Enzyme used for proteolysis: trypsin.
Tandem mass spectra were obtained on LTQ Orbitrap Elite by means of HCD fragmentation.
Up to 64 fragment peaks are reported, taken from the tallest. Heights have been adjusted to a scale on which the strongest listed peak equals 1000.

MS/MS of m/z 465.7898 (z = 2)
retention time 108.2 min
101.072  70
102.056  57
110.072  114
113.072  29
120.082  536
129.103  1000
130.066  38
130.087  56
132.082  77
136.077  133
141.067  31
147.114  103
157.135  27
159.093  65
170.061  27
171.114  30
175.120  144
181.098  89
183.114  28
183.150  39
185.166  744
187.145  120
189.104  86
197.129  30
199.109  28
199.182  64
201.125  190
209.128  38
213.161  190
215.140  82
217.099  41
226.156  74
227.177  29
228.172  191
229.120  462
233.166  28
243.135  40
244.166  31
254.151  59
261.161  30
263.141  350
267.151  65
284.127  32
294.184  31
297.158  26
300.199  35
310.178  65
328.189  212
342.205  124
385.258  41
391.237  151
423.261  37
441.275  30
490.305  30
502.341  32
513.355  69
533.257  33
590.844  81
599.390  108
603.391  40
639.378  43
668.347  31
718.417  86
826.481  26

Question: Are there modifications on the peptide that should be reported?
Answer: No, nothing to report.

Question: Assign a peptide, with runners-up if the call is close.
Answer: VLDLVKPF (secure, 98%)

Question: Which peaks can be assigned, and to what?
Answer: immonium F 120.082 | a2 185.166 | b2 213.161 | y2 263.141 | b3-H2O 310.178 | b3 328.189 | internal LDL 342.205 | y3 391.237 | b4-H2O 423.261 | b4 441.275 | y4 490.305 | y5 603.391 | y6 718.417

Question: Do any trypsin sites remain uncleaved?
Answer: It has none.